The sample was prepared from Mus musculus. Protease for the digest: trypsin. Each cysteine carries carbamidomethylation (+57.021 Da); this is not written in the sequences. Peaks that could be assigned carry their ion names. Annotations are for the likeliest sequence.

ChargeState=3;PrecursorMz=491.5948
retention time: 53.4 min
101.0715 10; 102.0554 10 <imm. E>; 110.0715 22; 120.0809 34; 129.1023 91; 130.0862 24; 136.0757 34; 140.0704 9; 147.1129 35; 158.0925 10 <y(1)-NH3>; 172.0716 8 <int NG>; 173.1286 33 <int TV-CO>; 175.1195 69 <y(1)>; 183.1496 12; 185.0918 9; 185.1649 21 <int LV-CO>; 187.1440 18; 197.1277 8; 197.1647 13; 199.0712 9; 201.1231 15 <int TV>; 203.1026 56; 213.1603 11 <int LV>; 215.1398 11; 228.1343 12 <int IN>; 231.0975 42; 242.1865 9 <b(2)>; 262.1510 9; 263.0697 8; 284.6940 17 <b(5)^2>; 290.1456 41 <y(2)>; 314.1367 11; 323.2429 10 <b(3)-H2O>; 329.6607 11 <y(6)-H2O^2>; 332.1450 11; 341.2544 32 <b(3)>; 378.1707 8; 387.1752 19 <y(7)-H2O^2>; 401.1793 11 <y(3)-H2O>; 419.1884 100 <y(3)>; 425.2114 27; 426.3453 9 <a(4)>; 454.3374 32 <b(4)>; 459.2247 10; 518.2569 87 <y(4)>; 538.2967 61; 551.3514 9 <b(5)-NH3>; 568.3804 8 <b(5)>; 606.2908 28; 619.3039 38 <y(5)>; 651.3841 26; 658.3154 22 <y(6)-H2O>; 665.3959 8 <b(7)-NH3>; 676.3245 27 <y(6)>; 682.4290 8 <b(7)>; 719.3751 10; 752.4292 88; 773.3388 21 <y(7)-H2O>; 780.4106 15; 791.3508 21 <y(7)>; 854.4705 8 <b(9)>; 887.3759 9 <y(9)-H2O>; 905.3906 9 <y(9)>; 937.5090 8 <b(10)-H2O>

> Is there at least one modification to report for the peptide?
Yes. The peptide carries the following: deamidation on N8.

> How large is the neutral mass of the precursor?
Neutral mass: 1471.763 Da; formula: (m/z − 1.00728) × 3.

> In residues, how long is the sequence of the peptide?
Residue count: 14.

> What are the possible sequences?
KLVINGGN(deam)GTVEDR
Assignment confidence: 0.98
Lower-ranked matches: none close

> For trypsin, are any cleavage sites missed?
Missed sites: 1, after K1.

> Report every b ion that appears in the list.
b2, b3, b4, b5, b7 and b9.

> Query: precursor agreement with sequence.
That is an error of -0.3 ppm, since the calculated m/z is 491.5950.

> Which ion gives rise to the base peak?
The signal at m/z 419.1884 corresponds to y(3), namely the last 3 residues (EDR), charge 1+.